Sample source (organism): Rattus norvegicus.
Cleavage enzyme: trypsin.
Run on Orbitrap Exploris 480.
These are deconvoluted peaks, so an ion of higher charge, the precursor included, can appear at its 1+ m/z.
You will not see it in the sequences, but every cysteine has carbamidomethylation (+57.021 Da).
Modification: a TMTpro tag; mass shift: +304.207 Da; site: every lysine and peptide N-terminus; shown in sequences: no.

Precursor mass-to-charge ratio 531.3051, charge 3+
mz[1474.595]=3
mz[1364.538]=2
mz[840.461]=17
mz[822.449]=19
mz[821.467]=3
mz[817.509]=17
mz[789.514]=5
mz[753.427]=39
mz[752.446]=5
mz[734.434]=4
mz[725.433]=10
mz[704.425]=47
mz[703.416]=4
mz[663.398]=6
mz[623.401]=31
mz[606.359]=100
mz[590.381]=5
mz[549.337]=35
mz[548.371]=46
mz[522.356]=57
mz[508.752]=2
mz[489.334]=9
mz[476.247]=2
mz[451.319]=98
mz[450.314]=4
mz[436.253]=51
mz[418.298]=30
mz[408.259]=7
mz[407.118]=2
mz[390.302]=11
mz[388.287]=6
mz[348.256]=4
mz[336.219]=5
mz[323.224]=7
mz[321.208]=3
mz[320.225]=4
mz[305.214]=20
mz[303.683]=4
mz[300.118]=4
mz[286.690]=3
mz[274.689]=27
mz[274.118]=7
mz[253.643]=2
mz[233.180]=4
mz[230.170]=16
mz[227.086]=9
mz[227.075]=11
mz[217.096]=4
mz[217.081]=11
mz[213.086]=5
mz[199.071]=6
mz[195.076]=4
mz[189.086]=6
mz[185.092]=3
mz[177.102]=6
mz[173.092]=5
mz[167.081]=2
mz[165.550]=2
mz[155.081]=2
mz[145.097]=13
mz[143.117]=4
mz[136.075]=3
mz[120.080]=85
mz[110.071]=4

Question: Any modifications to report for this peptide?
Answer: No modification to report.

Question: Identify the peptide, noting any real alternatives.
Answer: MIGFSETAK
Confidence: 99%

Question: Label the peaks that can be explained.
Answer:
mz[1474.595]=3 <unassigned>
mz[1364.538]=2 <unassigned>
mz[840.461]=17 <b5>
mz[822.449]=19 <b5-H2O>
mz[821.467]=3 <y5-H2O>
mz[817.509]=17 <unassigned>
mz[789.514]=5 <unassigned>
mz[753.427]=39 <b4>
mz[752.446]=5 <y4>
mz[734.434]=4 <y4-H2O>
mz[725.433]=10 <a4>
mz[704.425]=47 <unassigned>
mz[703.416]=4 <unassigned>
mz[663.398]=6 <unassigned>
mz[623.401]=31 <y3>
mz[606.359]=100 <b3>
mz[590.381]=5 <unassigned>
mz[549.337]=35 <b2>
mz[548.371]=46 <unassigned>
mz[522.356]=57 <y2>
mz[508.752]=2 <unassigned>
mz[489.334]=9 <unassigned>
mz[476.247]=2 <unassigned>
mz[451.319]=98 <y1>
mz[450.314]=4 <unassigned>
mz[436.253]=51 <b1>
mz[418.298]=30 <unassigned>
mz[408.259]=7 <a1>
mz[407.118]=2 <unassigned>
mz[390.302]=11 <unassigned>
mz[388.287]=6 <unassigned>
mz[348.256]=4 <unassigned>
mz[336.219]=5 <unassigned>
mz[323.224]=7 <unassigned>
mz[321.208]=3 <unassigned>
mz[320.225]=4 <unassigned>
mz[305.214]=20 <whole tag>
mz[303.683]=4 <unassigned>
mz[300.118]=4 <unassigned>
mz[286.690]=3 <unassigned>
mz[274.689]=27 <unassigned>
mz[274.118]=7 <unassigned>
mz[253.643]=2 <unassigned>
mz[233.180]=4 <unassigned>
mz[230.170]=16 <unassigned>
mz[227.086]=9 <unassigned>
mz[227.075]=11 <unassigned>
mz[217.096]=4 <unassigned>
mz[217.081]=11 <internal SE>
mz[213.086]=5 <unassigned>
mz[199.071]=6 <internal SE-H2O>
mz[195.076]=4 <unassigned>
mz[189.086]=6 <internal SE-CO>
mz[185.092]=3 <unassigned>
mz[177.102]=6 <unassigned>
mz[173.092]=5 <internal TA>
mz[167.081]=2 <unassigned>
mz[165.550]=2 <unassigned>
mz[155.081]=2 <internal TA-H2O>
mz[145.097]=13 <internal TA-CO>
mz[143.117]=4 <unassigned>
mz[136.075]=3 <unassigned>
mz[120.080]=85 <imm(F)>
mz[110.071]=4 <unassigned>

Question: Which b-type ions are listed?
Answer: b1, b2, b3, b4 and b5.

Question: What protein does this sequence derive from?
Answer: Vesicle-fusing ATPase (Nsf, Q9QUL6), residues 573 to 581.

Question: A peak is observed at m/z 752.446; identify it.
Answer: You are looking at y4 at m/z 752.446, which corresponds to the last 4 residues (ETAK), charge 1+.